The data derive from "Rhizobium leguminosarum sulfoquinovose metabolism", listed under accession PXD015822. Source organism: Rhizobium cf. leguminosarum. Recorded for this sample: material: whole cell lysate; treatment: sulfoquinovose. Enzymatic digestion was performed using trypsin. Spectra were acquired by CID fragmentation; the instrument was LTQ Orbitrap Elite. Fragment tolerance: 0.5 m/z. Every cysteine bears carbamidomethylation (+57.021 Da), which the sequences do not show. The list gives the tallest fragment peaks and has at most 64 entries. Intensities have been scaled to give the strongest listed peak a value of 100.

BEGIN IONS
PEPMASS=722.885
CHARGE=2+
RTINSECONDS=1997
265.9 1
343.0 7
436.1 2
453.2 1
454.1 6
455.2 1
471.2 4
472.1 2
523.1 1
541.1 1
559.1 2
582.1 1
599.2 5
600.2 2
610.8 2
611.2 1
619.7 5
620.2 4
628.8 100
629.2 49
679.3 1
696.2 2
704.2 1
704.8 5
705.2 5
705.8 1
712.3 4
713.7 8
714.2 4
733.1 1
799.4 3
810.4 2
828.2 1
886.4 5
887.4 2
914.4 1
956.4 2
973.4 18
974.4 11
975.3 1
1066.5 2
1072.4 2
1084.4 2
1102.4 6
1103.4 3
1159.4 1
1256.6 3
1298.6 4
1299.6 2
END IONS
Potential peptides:
1. STPSVSSSLQQPVK (prob. 99%)
Monoisotopic mass: 1443.7569 Da
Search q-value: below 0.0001
Order not shown by the fragments: S1-T2, P3-S4, P12-V13
Fragment assignments: 343.0 -> y3, 454.1 -> b5-18, 455.2 -> b5-18 iso1, 471.2 -> y4, 599.2 -> y5, 600.2 -> y5 iso1, 619.7 -> y12-18^2+, 628.8 -> y12^2+, 705.2 -> a8, 712.3 -> y6, 713.7 -> precursor-18^2+, 799.4 -> y7, 886.4 -> y8, 887.4 -> y8 iso1, 973.4 -> y9, 974.4 -> b10, 975.3 -> b10 iso1, 1072.4 -> y10, 1084.4 -> b11-18, 1102.4 -> b11, 1103.4 -> b11 iso1, 1256.6 -> y12, 1298.6 -> b13, 1299.6 -> b13 iso1